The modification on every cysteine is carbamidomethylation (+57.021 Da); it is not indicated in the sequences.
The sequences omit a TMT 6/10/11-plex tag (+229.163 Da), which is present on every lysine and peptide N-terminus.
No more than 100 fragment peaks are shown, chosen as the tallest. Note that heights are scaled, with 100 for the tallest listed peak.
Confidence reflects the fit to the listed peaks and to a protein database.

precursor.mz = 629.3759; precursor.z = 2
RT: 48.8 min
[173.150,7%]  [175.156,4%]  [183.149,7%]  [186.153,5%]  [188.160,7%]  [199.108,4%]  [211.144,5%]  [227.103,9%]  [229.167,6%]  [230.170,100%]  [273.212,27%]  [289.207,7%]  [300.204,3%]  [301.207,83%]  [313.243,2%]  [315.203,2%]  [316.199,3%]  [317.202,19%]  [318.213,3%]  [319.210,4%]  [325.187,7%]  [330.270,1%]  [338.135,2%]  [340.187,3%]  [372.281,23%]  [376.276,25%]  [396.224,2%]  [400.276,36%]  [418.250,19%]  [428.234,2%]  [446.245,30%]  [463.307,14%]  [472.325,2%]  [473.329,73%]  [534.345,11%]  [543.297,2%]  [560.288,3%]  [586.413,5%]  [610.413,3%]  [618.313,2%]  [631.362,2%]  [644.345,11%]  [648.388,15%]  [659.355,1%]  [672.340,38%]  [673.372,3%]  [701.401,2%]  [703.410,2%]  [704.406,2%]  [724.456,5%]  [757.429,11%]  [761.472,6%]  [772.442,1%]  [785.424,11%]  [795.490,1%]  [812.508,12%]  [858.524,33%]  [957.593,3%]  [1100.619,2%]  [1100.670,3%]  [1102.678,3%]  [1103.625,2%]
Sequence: SELPEPK
Confidence in the match: moderate, 80%
Close rivals: none close
Ions assigned: cleaved tag at 230.170, a1 at 289.207, b1 at 317.202, internal ELP at 340.187, y1 at 376.276, a2 at 418.250, b2-H2O at 428.234, b2 at 446.245, y2 at 473.329, a5 at 757.429, b5 at 785.424, y5 at 812.508

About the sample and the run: Sample species: Mus musculus. Digestion enzyme: trypsin. Measured on Q Exactive HF.